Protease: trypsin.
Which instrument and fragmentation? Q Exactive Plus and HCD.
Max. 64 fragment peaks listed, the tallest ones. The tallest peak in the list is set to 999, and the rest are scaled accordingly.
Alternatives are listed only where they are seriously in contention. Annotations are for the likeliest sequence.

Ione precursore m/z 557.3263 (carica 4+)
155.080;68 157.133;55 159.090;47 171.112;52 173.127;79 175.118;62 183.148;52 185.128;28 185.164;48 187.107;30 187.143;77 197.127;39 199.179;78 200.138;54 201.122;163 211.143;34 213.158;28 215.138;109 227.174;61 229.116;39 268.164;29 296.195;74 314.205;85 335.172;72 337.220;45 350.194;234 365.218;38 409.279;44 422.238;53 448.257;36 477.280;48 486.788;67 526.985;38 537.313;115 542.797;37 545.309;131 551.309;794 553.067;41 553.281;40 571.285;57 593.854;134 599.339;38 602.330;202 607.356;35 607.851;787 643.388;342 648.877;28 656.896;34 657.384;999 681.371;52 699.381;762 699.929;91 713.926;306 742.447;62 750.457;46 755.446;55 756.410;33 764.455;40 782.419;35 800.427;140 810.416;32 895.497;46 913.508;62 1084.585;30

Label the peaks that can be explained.
155.080 is int PG, 157.133 is int AL-CO, 171.112 is int LG, 183.148 is int PL-CO, 185.128 is int AL, 185.164 is int LV-CO, 187.143 is int LT-CO, 197.127 is int LT-H2O, 199.179 is int LL-CO, 211.143 is int PL, 213.158 is int LV, 215.138 is int LT, 227.174 is int LL, 268.164 is int GPL, 296.195 is int VLT-H2O, 314.205 is int VLT, 335.172 is y3, 350.194 is y7²⁺, 365.218 is int PGPL, 422.238 is int PGPLG, 448.257 is y4, 486.788 is b9²⁺, 542.797 is b10-NH3²⁺, 545.309 is y5, 551.309 is b10²⁺, 553.067 is parent-NH3⁴⁺, 553.281 is int PGPLGM, 599.339 is b11-NH3²⁺, 602.330 is y6, 607.851 is b11²⁺, 648.877 is b12-NH3²⁺, 657.384 is b12²⁺, 699.381 is y7, 713.926 is b13²⁺, 755.446 is b14-H2O²⁺, 764.455 is b14²⁺, 782.419 is y8-H2O, 800.427 is y8, 895.497 is y9-H2O, 913.508 is y9, 1084.585 is b10-NH3

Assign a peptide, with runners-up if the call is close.
* RALLRAYGAELVLTPGPLGMK 0.99

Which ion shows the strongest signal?
The m/z 657.384 peak is b12²⁺, meaning the first 12 residues (RALLRAYGAELV), charge 2+.